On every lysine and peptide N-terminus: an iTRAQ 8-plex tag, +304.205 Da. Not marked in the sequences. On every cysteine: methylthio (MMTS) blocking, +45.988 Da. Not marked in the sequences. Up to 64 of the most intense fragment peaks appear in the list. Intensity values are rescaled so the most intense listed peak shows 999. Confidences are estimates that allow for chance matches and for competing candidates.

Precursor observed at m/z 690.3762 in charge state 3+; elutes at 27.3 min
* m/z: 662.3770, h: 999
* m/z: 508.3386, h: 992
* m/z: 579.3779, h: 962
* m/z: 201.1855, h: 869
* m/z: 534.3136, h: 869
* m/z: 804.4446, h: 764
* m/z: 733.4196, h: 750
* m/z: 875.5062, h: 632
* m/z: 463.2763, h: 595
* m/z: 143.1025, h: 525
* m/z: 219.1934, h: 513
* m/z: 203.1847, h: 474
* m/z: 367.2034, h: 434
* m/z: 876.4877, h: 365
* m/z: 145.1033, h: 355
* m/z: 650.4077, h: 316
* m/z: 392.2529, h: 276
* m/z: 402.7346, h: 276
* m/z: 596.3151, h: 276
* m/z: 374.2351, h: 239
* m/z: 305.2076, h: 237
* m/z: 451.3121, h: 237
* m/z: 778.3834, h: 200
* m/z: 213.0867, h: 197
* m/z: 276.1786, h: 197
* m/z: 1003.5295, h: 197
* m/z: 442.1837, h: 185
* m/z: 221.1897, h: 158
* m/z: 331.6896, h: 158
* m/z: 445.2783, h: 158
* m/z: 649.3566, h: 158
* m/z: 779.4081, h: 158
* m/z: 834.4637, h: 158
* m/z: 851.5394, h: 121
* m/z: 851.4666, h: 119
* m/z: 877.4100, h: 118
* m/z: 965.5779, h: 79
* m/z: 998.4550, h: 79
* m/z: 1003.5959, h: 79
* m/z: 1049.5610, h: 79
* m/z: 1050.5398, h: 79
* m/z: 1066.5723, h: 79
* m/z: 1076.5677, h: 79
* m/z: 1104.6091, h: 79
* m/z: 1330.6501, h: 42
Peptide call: SAAQAAAQTNSNAAGK
Assignment confidence: 0.99
Other possibilities: none in contention
Modified residues: only the fixed ones | Molecular formula: C71[13C]14H145N27[15N]2O30 | Calculated mass: 2068.1123 Da | Intensity explained: 54% | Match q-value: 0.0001 | Protein's organism: Homo sapiens | Residues whose order the peaks leave open: S1-A2, S11-N12
Ion assignments: b4 at 662.38, y2 at 508.34, y3 at 579.38, b3 at 534.31, b6 at 804.44, b5 at 733.42, b7 at 875.51, b2 at 463.28, y4 at 650.41, y1 at 451.31, b8 at 1003.53, b2-H2O at 445.28, y6-NH3 at 834.46, y6 at 851.47, y8-NH3 at 1049.56, y8 at 1066.57, b9 at 1104.61

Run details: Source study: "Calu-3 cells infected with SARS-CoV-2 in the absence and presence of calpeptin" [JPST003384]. Taxonomy: Homo sapiens. Proteins were digested with trypsin. Data acquired on TripleTOF 5600.